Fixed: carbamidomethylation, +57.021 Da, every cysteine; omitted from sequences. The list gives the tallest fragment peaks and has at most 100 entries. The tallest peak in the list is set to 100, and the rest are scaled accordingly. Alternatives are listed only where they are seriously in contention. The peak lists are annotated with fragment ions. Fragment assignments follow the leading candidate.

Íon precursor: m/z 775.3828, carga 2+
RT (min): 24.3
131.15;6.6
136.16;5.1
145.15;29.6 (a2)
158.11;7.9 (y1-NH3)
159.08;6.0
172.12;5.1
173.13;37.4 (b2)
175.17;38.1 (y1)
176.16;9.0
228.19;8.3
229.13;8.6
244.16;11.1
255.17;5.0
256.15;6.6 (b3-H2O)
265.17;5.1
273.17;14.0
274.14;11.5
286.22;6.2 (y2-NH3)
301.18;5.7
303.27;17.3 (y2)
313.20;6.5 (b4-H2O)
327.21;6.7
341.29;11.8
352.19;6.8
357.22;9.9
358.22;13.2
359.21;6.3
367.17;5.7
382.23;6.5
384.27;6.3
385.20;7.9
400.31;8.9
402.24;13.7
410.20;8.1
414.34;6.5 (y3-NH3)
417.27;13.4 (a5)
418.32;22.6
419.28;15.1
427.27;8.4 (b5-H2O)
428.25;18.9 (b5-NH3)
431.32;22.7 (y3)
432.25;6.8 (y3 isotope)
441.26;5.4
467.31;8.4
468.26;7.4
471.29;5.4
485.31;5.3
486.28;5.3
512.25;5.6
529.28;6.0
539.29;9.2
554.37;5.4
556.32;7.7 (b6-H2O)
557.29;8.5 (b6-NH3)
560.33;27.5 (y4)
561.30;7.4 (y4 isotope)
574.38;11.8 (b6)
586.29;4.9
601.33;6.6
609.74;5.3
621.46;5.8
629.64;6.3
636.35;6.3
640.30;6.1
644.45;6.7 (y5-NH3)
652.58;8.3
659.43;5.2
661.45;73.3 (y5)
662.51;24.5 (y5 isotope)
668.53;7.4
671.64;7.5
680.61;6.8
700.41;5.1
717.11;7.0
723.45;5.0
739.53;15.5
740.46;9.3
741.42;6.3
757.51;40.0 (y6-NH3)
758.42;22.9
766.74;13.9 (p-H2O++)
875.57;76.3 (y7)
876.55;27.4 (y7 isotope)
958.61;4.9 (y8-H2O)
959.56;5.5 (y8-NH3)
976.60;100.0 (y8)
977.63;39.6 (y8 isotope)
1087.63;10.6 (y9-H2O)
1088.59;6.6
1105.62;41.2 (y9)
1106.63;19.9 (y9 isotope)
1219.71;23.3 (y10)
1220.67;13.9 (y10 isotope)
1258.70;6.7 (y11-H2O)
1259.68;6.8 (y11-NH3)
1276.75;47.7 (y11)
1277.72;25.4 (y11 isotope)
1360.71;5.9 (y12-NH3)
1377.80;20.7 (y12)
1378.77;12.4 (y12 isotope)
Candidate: TATGNETTLTEQQR, 99%
Mods: none
Formula: C61H104N20O27
Theoretical neutral mass: 1548.7380 Da
Mass error: +8.4 ppm
Protein match: Kinetoplast-associated protein, putative (Tb08.10K10.440, Q57YV4)
Location: 837-850
Organism: Trypanosoma brucei

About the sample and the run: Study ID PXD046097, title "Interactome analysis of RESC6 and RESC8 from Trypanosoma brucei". Derived from Trypanosoma brucei. Conditions of this sample: strain: procyclic form 29-13; material: mitochondrial extract; extract: streptavidin pulldown of biotinylated proteins; genotype: RESC8-TurboID, RESC14 RNAi. The digestion used trypsin. Precursors were fragmented using HCD; instrument: Orbitrap Fusion Lumos. Fragment m/z values are accurate only to about 0.5.